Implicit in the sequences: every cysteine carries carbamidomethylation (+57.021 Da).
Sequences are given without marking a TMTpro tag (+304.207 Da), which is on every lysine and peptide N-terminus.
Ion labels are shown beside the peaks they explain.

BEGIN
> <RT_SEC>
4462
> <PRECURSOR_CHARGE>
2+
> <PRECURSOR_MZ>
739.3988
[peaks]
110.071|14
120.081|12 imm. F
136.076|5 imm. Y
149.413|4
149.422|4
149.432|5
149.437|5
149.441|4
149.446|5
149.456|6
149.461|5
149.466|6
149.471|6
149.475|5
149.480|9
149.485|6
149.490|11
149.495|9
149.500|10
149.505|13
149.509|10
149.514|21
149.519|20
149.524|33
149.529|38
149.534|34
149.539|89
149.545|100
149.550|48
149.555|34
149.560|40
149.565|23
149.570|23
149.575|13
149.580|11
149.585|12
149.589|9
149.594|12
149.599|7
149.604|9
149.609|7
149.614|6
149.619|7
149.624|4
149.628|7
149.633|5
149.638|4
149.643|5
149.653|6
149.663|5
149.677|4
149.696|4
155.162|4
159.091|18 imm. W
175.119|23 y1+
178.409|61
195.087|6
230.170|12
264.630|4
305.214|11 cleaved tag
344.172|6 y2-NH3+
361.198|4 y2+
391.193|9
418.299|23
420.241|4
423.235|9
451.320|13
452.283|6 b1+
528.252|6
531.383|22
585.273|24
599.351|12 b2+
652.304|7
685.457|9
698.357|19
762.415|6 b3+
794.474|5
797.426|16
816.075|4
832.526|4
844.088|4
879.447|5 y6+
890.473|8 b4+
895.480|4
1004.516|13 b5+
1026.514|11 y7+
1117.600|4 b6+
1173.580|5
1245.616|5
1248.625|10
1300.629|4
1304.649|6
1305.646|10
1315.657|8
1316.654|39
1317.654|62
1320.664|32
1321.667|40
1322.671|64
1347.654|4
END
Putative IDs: {"FFYQNIWR": 0.90}
PTMs: only the fixed ones | Formula: C67[13C]7H101N15[15N]2O15 | Bond coverage: 7 of 7 | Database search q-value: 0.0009 | From protein: SHC SH2 domain-binding protein 1 (SHCBP1, Q8NEM2) | Organism: Homo sapiens | Neutral mass: 1476.783 Da

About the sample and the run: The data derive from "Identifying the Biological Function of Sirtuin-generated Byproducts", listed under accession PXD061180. The sample comes from Homo sapiens. Sample conditions: strain: HCT116; material: cell lysate; extract: soluble fraction after 48-58 °C heat gradient; multiplexed treatments: water control, O-acetyl-ADP-ribose, ADP-ribose, nicotinamide, NAD, AMP (1 mM each). The digesting enzyme was trypsin. Recorded with HCD fragmentation (instrument: Orbitrap Fusion Lumos).